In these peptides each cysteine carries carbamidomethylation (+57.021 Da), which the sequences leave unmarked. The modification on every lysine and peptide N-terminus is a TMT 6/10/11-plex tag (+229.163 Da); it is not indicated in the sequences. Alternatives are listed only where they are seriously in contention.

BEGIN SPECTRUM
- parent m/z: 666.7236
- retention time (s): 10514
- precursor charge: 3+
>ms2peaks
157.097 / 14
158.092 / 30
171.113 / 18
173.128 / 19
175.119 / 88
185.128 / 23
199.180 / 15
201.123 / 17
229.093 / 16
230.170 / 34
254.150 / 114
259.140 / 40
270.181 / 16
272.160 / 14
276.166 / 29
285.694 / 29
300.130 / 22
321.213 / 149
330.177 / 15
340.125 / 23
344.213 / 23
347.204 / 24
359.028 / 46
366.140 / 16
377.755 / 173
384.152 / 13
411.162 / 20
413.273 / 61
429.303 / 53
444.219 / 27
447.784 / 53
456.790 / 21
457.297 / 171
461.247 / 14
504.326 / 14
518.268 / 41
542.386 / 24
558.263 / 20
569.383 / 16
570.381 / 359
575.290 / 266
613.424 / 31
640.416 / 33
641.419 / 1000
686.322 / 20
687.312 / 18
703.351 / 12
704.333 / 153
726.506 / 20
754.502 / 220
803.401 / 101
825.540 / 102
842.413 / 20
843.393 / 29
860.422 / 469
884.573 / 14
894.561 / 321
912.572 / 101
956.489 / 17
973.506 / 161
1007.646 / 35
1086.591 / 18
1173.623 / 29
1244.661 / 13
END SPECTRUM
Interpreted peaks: 175.119 y1 | 276.166 y2 | 347.204 y3 | 461.247 y4 | 518.268 y5 | 575.290 y6 | 704.333 y7 | 803.401 y8 | 860.422 y9 | 973.506 y10 | 1086.591 y11 | 1173.623 y12 | 1244.661 y13 | 344.213 b2 | 457.297 b3 | 570.381 b4 | 641.419 b5 | 754.502 b6 | 825.540 b7 | 912.572 b8 | 158.092 y1-NH3 | 259.140 y2-NH3 | 330.177 y3-NH3 | 444.219 y4-NH3 | 558.263 y6-NH3 | 686.322 y7-H2O | 687.312 y7-NH3 | 842.413 y9-H2O | 843.393 y9-NH3 | 956.489 y10-NH3 | 894.561 b8-H2O | 1007.646 b9-H2O | 429.303 a3 | 542.386 a4 | 613.424 a5 | 726.506 a6 | 884.573 a8 | 157.097 internal-GV | 171.113 internal-GI | 173.128 internal-SL-CO | 185.128 internal-LA | 201.123 internal-SL | 229.093 internal-GGN | 254.150 internal-IAS-H2O | 270.181 internal-IGV | 272.160 internal-IAS | 300.130 internal-GGNA | 230.170 intact tag
Top candidate: GGILAIASLIGVEGGNATR, almost certain, 99%
Elemental formula: C84[13C]4H153N24[15N]O27
Precursor mass error: +0.9 ppm
Intensity explained: 86%
Species: Homo sapiens

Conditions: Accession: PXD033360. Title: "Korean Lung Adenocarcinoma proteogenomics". The biological source of the sample is Homo sapiens. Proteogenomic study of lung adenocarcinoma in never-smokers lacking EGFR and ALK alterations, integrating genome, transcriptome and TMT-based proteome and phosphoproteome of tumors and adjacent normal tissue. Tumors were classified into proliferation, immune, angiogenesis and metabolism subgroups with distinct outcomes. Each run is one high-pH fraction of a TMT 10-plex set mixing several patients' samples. Recorded for this sample: material: lung tissue; clinical group: never-smoker lung adenocarcinoma without EGFR or ALK alteration; extract: tryptic peptides, high-pH reversed-phase fraction, global proteome; fraction: 6. The peptides come from proteins digested with trypsin. The fragmentation method was HCD, and the measurements were made on Q Exactive.